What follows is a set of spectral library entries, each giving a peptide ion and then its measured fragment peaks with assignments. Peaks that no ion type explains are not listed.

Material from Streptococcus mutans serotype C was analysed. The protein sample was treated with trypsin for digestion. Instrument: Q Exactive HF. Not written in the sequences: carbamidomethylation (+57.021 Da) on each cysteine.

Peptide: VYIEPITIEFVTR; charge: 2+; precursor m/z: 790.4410
(120.080;8) immonium F
(136.076;32) immonium Y
(175.118;6) y1
(183.112;1) int. VT-H2O
(183.148;10) int. PI-CO
(197.129;1) int. IT-H2O
(201.123;1) int. VT
(211.144;5) int. PI
(215.139;6) int. IT
(235.144;39) a2
(243.133;9) int. IE
(249.159;6) int. YI-CO
(263.139;56) b2
(276.167;1) y2
(277.153;5) int. YI
(294.180;3) int. PIT-H2O
(312.191;3) int. PIT
(340.186;1) int. IEP
(376.222;10) b3
(406.197;4) int. YIE
(505.268;4) b4
(522.303;7) y4
(538.310;4) y9++
(554.316;1) int. PITIE
(651.345;11) y5
(764.432;7) y6
(865.479;24) y7
(978.562;7) y8
(1057.599;2) y9-H2O
(1075.614;100) y9
(1186.644;6) y10-H2O
(1204.655;27) y10
(1317.740;20) y11
Est. probability: 99%

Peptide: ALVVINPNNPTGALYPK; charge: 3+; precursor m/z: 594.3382
(129.102;30) y1-H2O
(130.087;10) y1-NH3
(136.075;23) immonium Y
(147.113;21) y1
(157.133;100) a2
(171.149;25) int. VV-CO
(184.108;4) int. NP-CO
(185.128;97) b2
(185.165;15) int. LV-CO
(199.144;25) int. VV
(212.103;32) int. NP
(213.160;13) int. LV
(226.155;17) y2-H2O
(228.135;15) int. IN
(242.150;4) int. GAL
(244.165;76) y2
(284.196;57) b3
(312.228;6) int. LVV
(326.144;30) int. NPN
(327.164;5) int. PTGA
(327.204;5) int. VIN
(383.264;23) b4
(407.227;25) y3
(423.741;6) y8++
(440.184;4) int. NPNN
(440.252;6) int. PTGAL
(577.800;4) y11-NH3++
(603.313;19) int. PTGALY
(648.373;17) y6
(749.416;15) y7
(828.454;14) y8-H2O
(846.470;64) y8
(960.502;6) y9
(1171.604;15) y11
Est. probability: 99%